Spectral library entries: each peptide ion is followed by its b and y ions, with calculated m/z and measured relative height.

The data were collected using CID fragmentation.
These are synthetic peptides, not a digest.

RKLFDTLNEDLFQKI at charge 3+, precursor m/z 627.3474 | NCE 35
260.197	109	y2
268.166	7	y4++
273.182	4	b4++
285.203	13	b2
330.695	50	b5++
381.219	25	b6++
382.221	14	y6++
388.255	48	y3
398.287	29	b3
437.761	97	b7++
494.782	94	b8++
535.324	204	y4
545.356	54	b4
559.304	137	b9++
560.306	51	y9++
616.817	135	b10++
648.408	117	y5
660.383	143	b5
668.343	10	y11++
673.359	251	b11++
741.877	5	y12++
746.893	385	b12++
761.430	38	b6
763.435	200	y6
798.419	14	y13++
810.923	999	b13++
862.467	3	y14++
874.515	303	b7
874.970	303	b14++
892.477	126	y7
988.557	30	b8
1006.520	240	y8
1117.600	5	b9
1119.604	20	y9
1220.652	12	y10
1232.627	8	b10
1335.679	1	y11
1345.711	4	b11
1492.779	5	b12

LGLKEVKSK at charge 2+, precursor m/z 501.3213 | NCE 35
147.113	31	y1
171.113	70	b2
234.145	420	y2
271.171	3	b5++
284.197	75	b3
320.705	2	b6++
359.727	146	y6++
362.240	138	y3
384.753	100	b7++
412.292	135	b4
416.269	575	y7++
428.269	238	b8++
444.779	975	y8++
461.308	435	y4
541.334	469	b5
590.351	914	y5
640.403	999	b6
718.446	628	y6
768.498	849	b7
831.530	109	y7
855.530	402	b8
888.551	117	y8

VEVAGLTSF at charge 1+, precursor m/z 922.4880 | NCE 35
328.187	25	b3
354.166	60	y3
399.224	46	b4
456.245	40	b5
467.250	72	y4
524.271	249	y5
569.329	781	b6
595.309	315	y6
670.377	700	b7
694.377	292	y7
757.409	999	b8
823.420	19	y8

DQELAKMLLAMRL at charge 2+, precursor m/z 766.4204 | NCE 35
244.093	82	b2
288.203	50	y2
343.179	8	b6++
373.135	221	b3
419.243	86	y3
424.248	23	y7++
465.242	9	b8++
486.219	140	b4
488.296	45	y8++
490.281	281	y4
523.814	45	y9++
557.257	175	b5
557.302	175	b10++
580.356	114	y10++
603.365	330	y5
622.823	79	b11++
644.878	236	y11++
685.352	65	b6
700.873	999	b12++
708.907	859	y12++
716.449	522	y6
816.392	145	b7
847.489	784	y7
929.476	144	b8
975.584	546	y8
1042.560	124	b9
1046.621	557	y9
1113.597	65	b10
1159.705	199	y10
1244.638	37	b11
1288.748	104	y11
1400.739	8	b12
1416.807	1	y12

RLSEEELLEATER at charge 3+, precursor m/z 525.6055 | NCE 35
175.119	22	y1
179.116	2	b3++
203.108	8	y3++
270.192	13	b2
303.148	37	y5++
304.162	160	y2
308.158	8	b5++
357.224	6	b3
359.690	156	y6++
372.680	33	b6++
405.209	301	y3
416.232	57	y7++
429.222	318	b7++
476.246	438	y4
485.764	999	b8++
486.267	999	b4
545.275	7	y9++
550.285	677	b9++
585.804	506	b10++
605.289	571	y5
609.796	10	y10++
615.310	39	b5
636.328	292	b11++
653.312	6	y11++
700.849	76	b12++
718.373	149	y6
744.352	165	b6
831.457	21	y7
857.436	336	b7
960.500	2	y8
970.520	81	b8
1089.542	1	y9
1099.563	8	b9

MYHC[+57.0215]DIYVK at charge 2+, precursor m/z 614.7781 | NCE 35
246.181	24	y2
295.111	19	b2
319.181	2	y5++
354.117	12	b5++
399.197	5	y6++
409.245	48	y3
432.170	103	b3
467.726	999	y7++
492.191	10	b7++
522.329	127	y4
541.725	9	b8++
549.258	141	y8++
592.201	60	b4
637.356	39	y5
707.228	103	b5
797.386	270	y6
820.312	62	b6
934.445	190	y7
983.375	91	b7
1082.443	118	b8
1097.508	31	y8